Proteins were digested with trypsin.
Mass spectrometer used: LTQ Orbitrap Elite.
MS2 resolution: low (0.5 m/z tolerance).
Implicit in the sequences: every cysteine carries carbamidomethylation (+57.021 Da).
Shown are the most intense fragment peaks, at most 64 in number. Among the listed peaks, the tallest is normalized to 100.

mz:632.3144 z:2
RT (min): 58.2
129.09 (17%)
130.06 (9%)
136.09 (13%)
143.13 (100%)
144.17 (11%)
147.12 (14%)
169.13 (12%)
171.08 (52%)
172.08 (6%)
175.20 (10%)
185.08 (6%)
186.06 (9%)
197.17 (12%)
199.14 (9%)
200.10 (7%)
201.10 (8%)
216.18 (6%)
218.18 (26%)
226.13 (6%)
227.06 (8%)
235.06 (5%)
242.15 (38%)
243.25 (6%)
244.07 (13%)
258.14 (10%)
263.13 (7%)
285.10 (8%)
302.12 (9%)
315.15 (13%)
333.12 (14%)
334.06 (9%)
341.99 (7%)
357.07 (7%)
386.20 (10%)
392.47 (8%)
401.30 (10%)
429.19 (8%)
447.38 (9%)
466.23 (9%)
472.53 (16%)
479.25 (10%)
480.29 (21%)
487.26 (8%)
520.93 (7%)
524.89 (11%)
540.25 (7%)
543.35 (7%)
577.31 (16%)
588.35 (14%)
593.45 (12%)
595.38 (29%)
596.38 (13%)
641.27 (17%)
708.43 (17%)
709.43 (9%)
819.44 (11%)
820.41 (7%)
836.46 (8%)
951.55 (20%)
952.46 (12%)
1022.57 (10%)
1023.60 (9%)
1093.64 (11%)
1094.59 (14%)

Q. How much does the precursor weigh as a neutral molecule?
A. Take the m/z, subtract 1.00728, multiply what remains by 2, and you get 1262.614 Da.

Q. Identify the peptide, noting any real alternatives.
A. GIAADQLDFDAK, probability 0.99

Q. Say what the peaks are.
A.
  129.09 y1-H2O
  143.13 a2
  147.12 y1
  171.08 b2
  201.10 y2-NH3
  218.18 y2
  242.15 b3
  285.10 a4
  315.15 y3-H2O
  333.12 y3
  480.29 y4
  577.31 y5-H2O
  595.38 y5
  596.38 y5 iso1
  708.43 y6
  709.43 y6 iso1
  819.44 y7-NH3
  820.41 y7-NH3 iso1
  836.46 y7
  951.55 y8
  952.46 y8 iso1
  1022.57 y9
  1093.64 y10

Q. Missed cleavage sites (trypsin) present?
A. Missed cleavages: none.

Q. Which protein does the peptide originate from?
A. Uncharacterized protein (FOXG_06102, A0A0J9UX47), residues 854 to 865.

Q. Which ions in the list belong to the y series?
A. y1, y2, y3, y4, y5, y6, y7, y8, y9 and y10.